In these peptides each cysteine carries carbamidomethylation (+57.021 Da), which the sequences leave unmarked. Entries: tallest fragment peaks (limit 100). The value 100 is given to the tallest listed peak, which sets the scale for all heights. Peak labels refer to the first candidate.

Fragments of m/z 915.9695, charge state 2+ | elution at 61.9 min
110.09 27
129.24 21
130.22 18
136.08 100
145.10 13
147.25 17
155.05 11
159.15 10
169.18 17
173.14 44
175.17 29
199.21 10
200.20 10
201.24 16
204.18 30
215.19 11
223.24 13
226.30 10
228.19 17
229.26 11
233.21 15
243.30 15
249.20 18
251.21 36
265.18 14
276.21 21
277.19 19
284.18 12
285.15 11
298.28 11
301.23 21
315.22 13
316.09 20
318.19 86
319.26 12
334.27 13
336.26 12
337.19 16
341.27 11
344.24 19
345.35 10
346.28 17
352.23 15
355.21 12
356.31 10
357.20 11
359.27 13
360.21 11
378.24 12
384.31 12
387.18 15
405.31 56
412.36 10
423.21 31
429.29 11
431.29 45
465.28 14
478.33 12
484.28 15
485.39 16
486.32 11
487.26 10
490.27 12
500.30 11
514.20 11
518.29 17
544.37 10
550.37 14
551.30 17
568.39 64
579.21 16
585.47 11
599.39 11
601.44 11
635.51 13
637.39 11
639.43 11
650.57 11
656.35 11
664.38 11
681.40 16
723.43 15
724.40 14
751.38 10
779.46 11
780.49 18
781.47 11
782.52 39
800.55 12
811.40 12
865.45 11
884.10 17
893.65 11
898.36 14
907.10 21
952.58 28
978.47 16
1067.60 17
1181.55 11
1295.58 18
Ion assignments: 147.25 y1 +K, 204.18 y2 +G, 318.19 y3 +N, 431.29 y4 +L, 568.39 y5 +H, 681.40 y6 +L, 782.52 y7 +T, 952.58 y9 +GI, 1067.60 y10 +D, 1181.55 y11 +N, 1295.58 y12 +N, 173.14 b2 +AT, 336.26 b3 +Y, 423.21 b4 +S, 550.37 y5-18, 551.30 y5-17, 664.38 y6-17, 155.05 b2-18, 405.31 b4-18, 518.29 b5-18, 145.10 a2, 907.10 p-18(2+), 110.09 imm. H, 136.08 imm. Y
Candidates:
  ATYSINNDGITLHLNGK | 99%
Molecular formula: C79H127N23O27
Precursor error: -1.5 ppm
Precursor neutral mass: 1829.924 Da
Stretches of unproven order: A1-T2, G9-I10

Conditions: The sample: organism: Salmonella enterica serovar Typhimurium; material: cells; medium: M9CA medium with glucose. Protease: trypsin. Instrument: Orbitrap Fusion Lumos. Low-resolution MS/MS; allow 0.5 m/z on fragment masses.